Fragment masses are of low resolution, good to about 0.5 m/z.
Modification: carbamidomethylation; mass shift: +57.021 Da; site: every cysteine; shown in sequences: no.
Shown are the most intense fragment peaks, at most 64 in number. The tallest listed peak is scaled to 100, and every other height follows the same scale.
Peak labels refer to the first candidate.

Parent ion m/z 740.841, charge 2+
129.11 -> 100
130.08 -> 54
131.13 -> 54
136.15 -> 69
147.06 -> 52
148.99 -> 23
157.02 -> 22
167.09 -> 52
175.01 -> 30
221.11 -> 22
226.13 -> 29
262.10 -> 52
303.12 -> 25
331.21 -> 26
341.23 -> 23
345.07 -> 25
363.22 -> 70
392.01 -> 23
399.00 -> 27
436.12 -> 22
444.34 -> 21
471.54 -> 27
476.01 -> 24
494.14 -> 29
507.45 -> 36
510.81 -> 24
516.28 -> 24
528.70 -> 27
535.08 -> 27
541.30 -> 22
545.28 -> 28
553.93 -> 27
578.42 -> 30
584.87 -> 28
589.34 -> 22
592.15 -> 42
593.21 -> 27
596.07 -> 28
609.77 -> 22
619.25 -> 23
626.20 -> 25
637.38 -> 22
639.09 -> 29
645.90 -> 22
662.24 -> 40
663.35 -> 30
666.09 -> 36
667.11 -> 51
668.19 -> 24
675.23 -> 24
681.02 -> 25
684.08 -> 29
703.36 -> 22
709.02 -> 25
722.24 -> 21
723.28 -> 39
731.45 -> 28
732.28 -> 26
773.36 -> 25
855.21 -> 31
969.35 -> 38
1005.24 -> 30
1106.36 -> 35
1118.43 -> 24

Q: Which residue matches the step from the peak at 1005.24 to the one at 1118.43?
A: The match is leucine or isoleucine (L/I): gap 113.19, residue mass 113.08.

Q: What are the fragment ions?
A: 147.06: y1; 262.10: y2; 363.22: y3; 476.01: y4; 639.09: y5; 855.21: y7; 969.35: y8; 1106.36: y9; 553.93: y9^2; 626.20: b5; 1005.24: b8; 1118.43: b9; 129.11: y1-18; 345.07: y3-18; 722.24: y6-18; 494.14: b4-18; 136.15: Y immonium

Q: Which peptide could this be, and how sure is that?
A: LCTHNDTYITDK 99%

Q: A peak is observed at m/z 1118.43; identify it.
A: m/z 1118.43 is due to b9, that is, the first 9 residues (LCTHNDTYI), charge 1+.

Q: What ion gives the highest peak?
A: That's y1-18 at m/z 129.11, in other words the last residue (K), charge 1+ after loss of water.